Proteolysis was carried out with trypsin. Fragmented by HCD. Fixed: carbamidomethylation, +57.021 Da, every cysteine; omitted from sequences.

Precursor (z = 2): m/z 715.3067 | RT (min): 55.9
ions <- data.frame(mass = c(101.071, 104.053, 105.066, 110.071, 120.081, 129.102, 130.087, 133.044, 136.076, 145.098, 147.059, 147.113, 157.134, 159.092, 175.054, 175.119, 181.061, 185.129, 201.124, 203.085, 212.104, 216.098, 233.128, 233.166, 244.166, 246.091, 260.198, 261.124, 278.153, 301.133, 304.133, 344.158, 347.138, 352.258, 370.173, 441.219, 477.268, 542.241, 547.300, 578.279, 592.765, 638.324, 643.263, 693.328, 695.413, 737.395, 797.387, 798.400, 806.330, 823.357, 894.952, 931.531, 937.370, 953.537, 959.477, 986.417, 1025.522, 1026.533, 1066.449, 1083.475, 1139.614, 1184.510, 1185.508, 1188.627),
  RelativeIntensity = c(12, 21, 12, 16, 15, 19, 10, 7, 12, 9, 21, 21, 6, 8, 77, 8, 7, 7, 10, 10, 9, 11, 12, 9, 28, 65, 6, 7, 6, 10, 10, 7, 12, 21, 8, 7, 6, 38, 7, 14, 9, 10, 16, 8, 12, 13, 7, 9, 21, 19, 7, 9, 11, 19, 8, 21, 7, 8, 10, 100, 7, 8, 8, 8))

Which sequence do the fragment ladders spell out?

With m/z 715.3067 and charge 2+, the precursor has a neutral mass of 1428.599 Da.

Stepping through the y ions from the C-terminus, beginning from water plus a proton (19.018):
y1 147.113: +128.095 = K
y2 278.153: +131.040 = M
y3 441.219: +163.066 = Y
y4 578.279: +137.060 = H
y6 823.357: +245.078 = a gap that may be M + N (this step gives no order)
y7 986.417: +163.060 = Y
y8 1083.475: +97.058 = P
Step from the final y ion to the whole peptide (MH+): 346.13 = a gap, left open

In the b series, reading runs from the N-terminus and begins at a proton (1.007):
b(n) 175.054: +174.047 = tentatively S + S
b(n) 246.091: +71.037 = A
b(n) 347.138: +101.047 = T

These steps get as far as <174.047>ATPY<245.078>HYMK, leaving the gaps open.

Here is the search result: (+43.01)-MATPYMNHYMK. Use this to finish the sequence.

Gap 174.047 -> (+43.01)-M (174.046)
Gap 245.078 -> MN (245.083)
Calculated mass 1428.599 Da; observed 1428.599 Da.

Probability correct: 0.99
Assigned peaks: 104.053 (M immonium), 110.071 (H immonium), 129.102 (y1-18), 130.087 (y1-17), 136.076 (Y immonium), 147.059 (a1), 147.113 (y1), 175.054 (b1), 246.091 (b2), 261.124 (y2-17), 278.153 (y2), 347.138 (b3), 441.219 (y3), 542.241 (y8^2), 578.279 (y4), 592.765 (y9^2), 643.263 (internal PYMNH), 806.330 (y6-17), 823.357 (y6), 986.417 (y7), 1066.449 (y8-17), 1083.475 (y8)